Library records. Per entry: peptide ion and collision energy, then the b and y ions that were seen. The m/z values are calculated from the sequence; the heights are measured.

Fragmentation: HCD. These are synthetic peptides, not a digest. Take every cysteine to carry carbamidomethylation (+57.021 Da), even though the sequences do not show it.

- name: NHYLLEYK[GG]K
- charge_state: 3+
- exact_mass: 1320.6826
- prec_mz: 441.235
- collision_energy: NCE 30
(147.113 59) <y1>
(252.109 51) <b2>
(389.251 28) <y2>
(415.172 100) <b3>
(528.257 96) <b4>
(552.314 33) <y3>
(604.327 16) <y8(2+)>
(641.341 27) <b5>
(681.357 26) <y4>
(770.383 5) <b6>
$$$$

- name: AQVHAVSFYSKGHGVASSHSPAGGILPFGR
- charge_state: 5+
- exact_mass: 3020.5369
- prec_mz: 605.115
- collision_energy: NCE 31
(175.119 9) <y1>
(200.103 10) <b2>
(232.140 4) <y2>
(238.634 28) <y4(2+)>
(295.176 5) <y5(2+)>
(299.171 3) <b3>
(379.209 14) <y3>
(436.230 6) <b4>
(476.262 100) <y4>
(507.267 6) <b5>
(589.346 8) <y5>
(604.830 17) <y12(2+)>
(606.336 6) <b6>
(650.990 3) <b19(3+)>
(680.001 10) <b20(3+)>
(693.368 5) <b7>
(706.857 5) <b13(2+)>
(712.352 3) <b21(3+)>
(727.381 2) <y15(2+)>
(735.368 2) <b14(2+)>
(736.031 4) <b22(3+)>
(755.038 5) <b23(3+)>
(774.045 34) <b24(3+)>
(806.077 2) <y24(3+)>
(811.740 5) <b25(3+)>
(816.473 3) <y8>
(820.421 2) <b16(2+)>
(887.510 2) <y9>
(907.453 4) <b18(2+)>
(975.982 3) <b19(2+)>
(984.562 3) <y10>
(1019.498 9) <b20(2+)>
(1160.565 3) <b24(2+)>
(1218.627 2) <b11>
$$$$

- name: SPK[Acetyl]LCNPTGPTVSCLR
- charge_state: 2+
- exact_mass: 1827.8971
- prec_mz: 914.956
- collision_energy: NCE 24
(175.119 12) <y1>
(355.198 37) <b3>
(448.234 5) <y3>
(468.282 40) <b4>
(535.266 35) <y4>
(628.312 18) <b5>
(634.334 5) <y5>
(742.355 51) <b6>
(822.913 16) <y14(2+)>
(832.435 26) <y7>
(871.440 12) <y15(2+)>
(889.456 36) <y8>
(940.456 10) <b8>
(990.504 5) <y9>
(997.477 4) <b9>
(1087.556 100) <y10>
(1201.599 37) <y11>
(1294.646 9) <b12>
(1361.630 47) <y12>
(1474.714 23) <y13>
$$$$

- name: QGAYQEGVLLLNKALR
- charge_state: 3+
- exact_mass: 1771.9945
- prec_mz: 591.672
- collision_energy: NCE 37
(175.119 21) <y1>
(186.087 12) <b2>
(257.124 13) <b3>
(288.203 7) <y2>
(301.193 7) <y5(2+)>
(357.735 11) <y6(2+)>
(359.240 22) <y3>
(414.277 18) <y7(2+)>
(420.188 6) <b4>
(470.819 19) <y8(2+)>
(487.335 21) <y4>
(520.353 4) <y9(2+)>
(548.246 1) <b5>
(548.864 14) <y10(2+)>
(601.378 72) <y5>
(613.385 13) <y11(2+)>
(677.414 4) <y12(2+)>
(714.462 100) <y6>
(734.310 4) <b7>
(758.946 2) <y13(2+)>
(827.546 80) <y7>
(833.379 3) <b8>
(940.630 62) <y8>
(1039.699 6) <y9>
(1096.720 20) <y10>
(1225.763 12) <y11>
(1353.821 1) <y12>
$$$$

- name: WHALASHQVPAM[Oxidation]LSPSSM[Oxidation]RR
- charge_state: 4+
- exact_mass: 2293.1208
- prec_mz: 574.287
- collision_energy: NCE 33
(175.119 12) <y1>
(324.146 64) <b2>
(375.190 3) <y6(2+)>
(395.183 12) <b3>
(402.201 24) <b7(2+)>
(418.706 3) <y7(2+)>
(422.209 15) <y11(3+)>
(449.221 3) <b12(3+)>
(466.230 49) <b8(2+)>
(508.267 5) <b4>
(515.765 12) <b9(2+)>
(543.605 7) <y14(3+)>
(548.766 3) <y9(2+)>
(565.287 3) <y4>
(572.615 5) <y15(3+)>
(579.304 7) <b5>
(584.284 8) <y10(2+)>
(596.294 5) <y16(3+)>
(599.809 3) <b11(2+)>
(632.810 100) <y11(2+)>
(633.989 5) <y17(3+)>
(657.668 20) <y18(3+)>
(666.336 8) <b6>
(682.345 34) <y12(2+)>
(703.354 8) <y19(3+)>
(746.374 15) <y13(2+)>
(749.372 5) <y6>
(803.395 10) <b7>
(858.419 3) <y15(2+)>
(893.938 3) <y16(2+)>
(931.453 3) <b8>
(1030.522 3) <b9>
$$$$

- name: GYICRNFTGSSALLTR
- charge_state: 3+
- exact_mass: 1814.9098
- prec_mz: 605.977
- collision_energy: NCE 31
(175.119 12) <y1>
(221.092 23) <b2>
(251.671 2) <y4(2+)>
(276.167 12) <y2>
(334.176 4) <b3>
(389.251 36) <y3>
(456.213 2) <b7(2+)>
(502.335 45) <y4>
(506.737 5) <b8(2+)>
(535.248 1) <b9(2+)>
(573.372 39) <y5>
(650.308 6) <b5>
(660.404 38) <y6>
(661.862 11) <y12(2+)>
(741.878 72) <y13(2+)>
(747.436 24) <y7>
(764.351 16) <b6>
(798.420 82) <y14(2+)>
(804.457 100) <y8>
(821.406 2) <b15(2+)>
(905.505 31) <y9>
(911.419 12) <b7>
(1012.467 8) <b8>
(1052.573 2) <y10>
(1069.488 6) <b9>
(1156.520 2) <b10>
(1314.590 2) <b12>
$$$$

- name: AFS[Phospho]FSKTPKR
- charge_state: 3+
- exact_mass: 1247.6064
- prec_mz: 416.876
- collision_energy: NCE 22
(175.119 6) <y1>
(200.637 6) <y3(2+)>
(219.113 21) <b2>
(251.161 8) <y4(2+)>
(315.208 2) <y5(2+)>
(358.724 11) <y6(2+)>
(386.111 3) <b3>
(400.267 17) <y3>
(425.181 1) <b7(2+)>
(432.259 20) <y7(2+)>
(501.314 8) <y4>
(515.758 100) <y8(2+)>
(589.292 15) <y9(2+)>
(629.409 2) <y5>
(716.441 1) <y6>
$$$$

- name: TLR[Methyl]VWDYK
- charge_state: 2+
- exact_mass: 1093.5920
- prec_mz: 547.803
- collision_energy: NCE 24
(147.113 9) <y1>
(310.176 91) <y2>
(385.256 1) <b3>
(425.203 1) <y3>
(474.751 1) <b7(2+)>
(670.404 2) <b5>
(785.430 100) <b6>
(948.494 12) <b7>
$$$$

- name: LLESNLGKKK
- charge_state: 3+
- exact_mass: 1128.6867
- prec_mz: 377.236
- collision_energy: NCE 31
(147.113 55) <y1>
(227.175 28) <b2>
(275.208 28) <y2>
(287.208 3) <y5(2+)>
(344.229 11) <y6(2+)>
(356.218 3) <b3>
(387.745 55) <y7(2+)>
(403.303 6) <y3>
(428.250 6) <b8(2+)>
(452.267 100) <y8(2+)>
(460.324 75) <y4>
(508.809 93) <y9(2+)>
(557.293 4) <b5>
(573.408 28) <y5>
(687.451 23) <y6>
(774.483 65) <y7>
(903.526 18) <y8>
$$$$

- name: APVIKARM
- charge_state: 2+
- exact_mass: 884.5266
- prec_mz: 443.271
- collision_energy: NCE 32
(150.058 2) <y1>
(169.097 42) <b2>
(268.166 17) <b3>
(306.159 1) <y2>
(309.691 4) <y5(2+)>
(359.226 9) <y6(2+)>
(368.745 2) <b7(2+)>
(377.197 18) <y3>
(381.250 3) <b4>
(407.752 69) <y7(2+)>
(505.292 57) <y4>
(618.376 100) <y5>
(717.444 69) <y6>
(814.497 11) <y7>
$$$$

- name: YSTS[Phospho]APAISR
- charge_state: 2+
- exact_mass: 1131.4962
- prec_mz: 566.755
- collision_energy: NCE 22
(175.119 9) <y1>
(251.103 29) <b2>
(262.151 33) <y2>
(375.235 5) <y3>
(441.708 51) <y8(2+)>
(446.272 4) <y4>
(485.224 22) <y9(2+)>
(543.325 100) <y5>
(590.186 6) <b5>
(614.362 17) <y6>
(781.360 21) <y7>
(882.408 19) <y8>
(969.440 12) <y9>
$$$$

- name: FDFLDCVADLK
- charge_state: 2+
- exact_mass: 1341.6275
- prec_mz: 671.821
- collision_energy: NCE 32
(147.113 12) <y1>
(260.197 27) <y2>
(263.103 79) <b2>
(375.224 17) <y3>
(410.171 38) <b3>
(446.261 22) <y4>
(467.239 2) <y8(2+)>
(523.255 2) <b4>
(540.773 4) <y9(2+)>
(545.329 9) <y5>
(638.282 2) <b5>
(705.360 29) <y6>
(820.387 100) <y7>
(933.471 54) <y8>
(1080.539 40) <y9>
(1195.566 20) <y10>
$$$$

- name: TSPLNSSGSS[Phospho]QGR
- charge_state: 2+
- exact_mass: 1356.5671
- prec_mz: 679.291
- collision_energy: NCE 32
(175.119 8) <y1>
(189.087 12) <b2>
(232.140 10) <y2>
(286.140 4) <b3>
(360.199 12) <y3>
(399.224 6) <b4>
(480.183 3) <y9(2+)>
(513.267 3) <b5>
(585.251 100) <y11(2+)>
(600.299 2) <b6>
(614.229 3) <y5>
(628.767 5) <y12(2+)>
(671.251 16) <y6>
(758.283 24) <y7>
(831.384 5) <b9>
(845.315 32) <y8>
(959.358 58) <y9>
(1072.442 19) <y10>
(1169.495 15) <y11>
$$$$